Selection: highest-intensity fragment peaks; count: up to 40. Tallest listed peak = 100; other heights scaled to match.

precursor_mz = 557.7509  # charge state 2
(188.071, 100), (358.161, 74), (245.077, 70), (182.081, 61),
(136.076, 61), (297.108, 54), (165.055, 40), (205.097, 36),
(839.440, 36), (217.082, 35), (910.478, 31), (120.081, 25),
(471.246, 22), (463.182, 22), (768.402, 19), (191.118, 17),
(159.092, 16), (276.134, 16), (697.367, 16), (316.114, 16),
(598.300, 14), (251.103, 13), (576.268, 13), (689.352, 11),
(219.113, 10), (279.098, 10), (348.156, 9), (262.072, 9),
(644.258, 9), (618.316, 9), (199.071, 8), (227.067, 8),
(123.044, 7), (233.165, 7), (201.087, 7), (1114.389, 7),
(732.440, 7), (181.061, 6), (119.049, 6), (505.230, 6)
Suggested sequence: DEIIFAEDY 99%
PTMs: none | Theoretical neutral mass: 1113.4866 Da | Backbone bonds with an ion: 7 of 8 | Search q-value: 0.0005 | Taxon: Homo sapiens | Observed mass: 1113.487 Da | Order taken from the database: D1-E2
Fragment assignments:
mz,ion
120.081,immonium F
136.076,immonium Y
182.081,y1
191.118,FA-CO internal
217.082,a2
219.113,FA internal
227.067,b2-H2O
245.077,b2
279.098,y2-H2O
297.108,y2
316.114,AED internal
348.156,FAE internal
358.161,b3
463.182,FAED internal
471.246,b4
618.316,b5
644.258,y5
689.352,b6
Likely interfering peptide: EALHFVAAAW/2 at m/z 557.79, with b2 201.087, y1 205.097, y2 276.134, b5 598.300, b6 697.367, b7 768.402, b8 839.440, b9 910.478

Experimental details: The sample under study is from Homo sapiens. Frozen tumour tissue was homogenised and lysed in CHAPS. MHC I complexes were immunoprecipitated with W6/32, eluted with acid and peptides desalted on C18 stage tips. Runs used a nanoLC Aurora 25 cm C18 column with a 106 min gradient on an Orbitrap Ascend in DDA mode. Recorded for this sample: material: primary tumor tissue (large intestine); clinical group: colorectal adenocarcinoma; extract: HLA class I peptides (W6/32 immunoprecipitation). There was no protease digestion in this experiment. The instrument in this experiment was Orbitrap Ascend.